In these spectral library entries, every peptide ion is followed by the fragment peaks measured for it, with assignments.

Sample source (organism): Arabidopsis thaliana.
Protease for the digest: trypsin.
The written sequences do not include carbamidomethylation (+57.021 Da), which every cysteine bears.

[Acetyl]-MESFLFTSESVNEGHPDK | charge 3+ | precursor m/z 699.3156
  (146.063,0.256) "a(1)"
  (147.112,0.078) "y(1)"
  (159.091,0.071)
  (171.076,0.074)
  (174.058,0.350) "b(1)"
  (175.118,0.215)
  (178.352,0.097)
  (183.149,0.076)
  (184.107,0.097)
  (187.088,0.072)
  (199.071,0.144)
  (199.108,0.074)
  (228.113,0.217)
  (233.165,0.225)
  (235.108,0.167)
  (261.158,0.170)
  (288.202,0.108)
  (303.100,0.157) "b(2)"
  (327.180,0.119)
  (346.139,0.179) "internal ESF-18"
  (348.191,0.087) "internal SFL"
  (359.192,0.340) "y(3)"
  (364.152,0.072) "internal ESF"
  (372.122,0.239) "b(3)-18"
  (390.132,0.096) "b(3)"
  (431.229,0.089)
  (470.253,0.113)
  (519.190,0.110) "b(4)-18"
  (553.267,0.076) "y(5)"
  (573.351,0.163)
  (582.291,0.072)
  (591.301,0.172)
  (619.313,0.180)
  (620.293,0.070)
  (628.324,1.000)
  (650.300,0.215) "y(12)^2"
  (662.845,0.077)
  (682.318,0.108) "y(6)"
  (694.329,0.081)
  (723.826,0.254) "y(13)^2"
  (780.367,0.112) "y(14)^2"
  (780.872,0.136) "y(14)^2+i"
  (796.363,0.239) "y(7)"
  (843.422,0.073)
  (895.434,0.148) "y(8)"
  (897.424,0.145) "y(16)^2"
  (900.517,0.089)
  (928.559,0.095)
  (939.504,0.079)
  (962.433,0.070)
  (962.946,0.114)
  (982.458,0.204) "y(9)"
  (985.428,0.084) "b(8)"
  (1044.545,0.539)
  (1111.517,0.096) "y(10)"
  (1112.486,0.083)
  (1143.606,0.204)
  (1144.590,0.070)
  (1181.563,0.083)
  (1198.530,0.277) "y(11)"
  (1255.638,0.312)
  (1299.571,0.244) "y(12)"
  (1400.844,0.080)
  (1446.651,0.122) "y(13)"
Estimated confidence: 99%

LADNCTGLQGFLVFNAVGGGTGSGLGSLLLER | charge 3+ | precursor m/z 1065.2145
  (159.091,0.055)
  (175.118,0.276) "y(1)"
  (186.087,0.059) "internal QG"
  (201.122,0.071) "internal SL"
  (229.118,0.056)
  (262.118,0.156) "internal FN"
  (285.155,0.053) "internal NAV"
  (304.161,0.156) "y(2)"
  (318.181,0.054) "internal GFL"
  (333.155,0.147) "internal QGF"
  (354.174,0.051)
  (361.186,0.059) "internal VFN"
  (387.203,0.068)
  (414.198,0.081) "b(4)"
  (417.246,0.186) "y(3)"
  (432.223,0.066) "internal VFNA"
  (515.735,0.058)
  (530.329,0.142) "y(4)"
  (545.303,0.070)
  (574.234,0.059) "b(5)"
  (589.270,0.054)
  (589.770,0.083)
  (643.414,0.072) "y(5)"
  (645.810,0.063)
  (646.310,0.079)
  (656.325,0.052)
  (695.341,0.050)
  (695.843,0.061)
  (730.445,0.101) "y(6)"
  (749.393,0.076)
  (787.468,0.454) "y(7)"
  (828.361,0.077) "b(8)-17"
  (860.422,0.089)
  (861.420,0.180)
  (900.546,0.097) "y(8)"
  (956.427,0.062) "b(9)-17"
  (957.570,0.282) "y(9)"
  (973.449,0.073) "b(9)"
  (1030.467,0.103) "b(10)"
  (1044.602,0.187) "y(10)"
  (1047.548,0.059)
  (1048.573,0.085)
  (1101.622,0.378) "y(11)"
  (1103.614,0.064)
  (1160.516,0.062) "b(11)-17"
  (1177.533,0.173) "b(11)"
  (1202.669,0.142) "y(12)"
  (1259.689,0.159) "y(13)"
  (1273.594,0.061) "b(12)-17"
  (1276.686,0.102)
  (1290.612,0.139) "b(12)"
  (1311.654,0.075)
  (1316.715,0.303) "y(14)"
  (1355.723,0.191) "y(15)-18"
  (1373.734,1.000) "y(15)"
  (1389.695,0.108) "b(13)"
  (1391.665,0.056)
  (1446.802,0.185)
  (1472.802,0.165) "y(16)"
  (1473.799,0.188) "y(16)+i"
  (1543.858,0.058) "y(17)"
  (1658.877,0.058)
  (1717.903,0.052)
  (1804.937,0.057) "y(19)"
Estimated confidence: 99%

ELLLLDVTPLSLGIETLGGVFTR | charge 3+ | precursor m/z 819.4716
  (151.604,0.052)
  (159.093,0.078)
  (175.119,0.083) "y(1)"
  (183.147,0.058)
  (199.179,0.062) "internal LL-28"
  (213.087,0.082)
  (215.138,0.119) "a(2)"
  (224.985,0.068)
  (227.176,0.062) "internal LL"
  (231.969,0.060)
  (243.134,0.292) "b(2)"
  (245.472,0.062)
  (276.168,0.073) "y(2)"
  (280.164,0.160)
  (317.231,0.068)
  (338.205,0.130) "b(3)-18"
  (356.218,0.282) "b(3)"
  (357.216,0.062)
  (383.191,0.075)
  (423.234,0.158) "y(3)"
  (451.290,0.076) "b(4)-18"
  (469.298,0.198) "b(4)"
  (564.372,0.079) "b(5)-18"
  (579.324,0.313) "y(5)"
  (636.346,1.000) "y(6)"
  (683.400,0.098)
  (749.428,0.275) "y(7)"
  (796.478,0.114) "b(7)"
  (811.444,0.071)
  (850.477,0.342) "y(8)"
  (879.513,0.089) "b(8)-18"
  (897.531,0.137) "b(8)"
  (906.808,0.074)
  (979.516,0.444) "y(9)"
  (1092.589,0.093)
  (1149.621,0.312) "y(11)"
  (1219.085,0.078)
  (1560.873,0.098)
Estimated confidence: 99%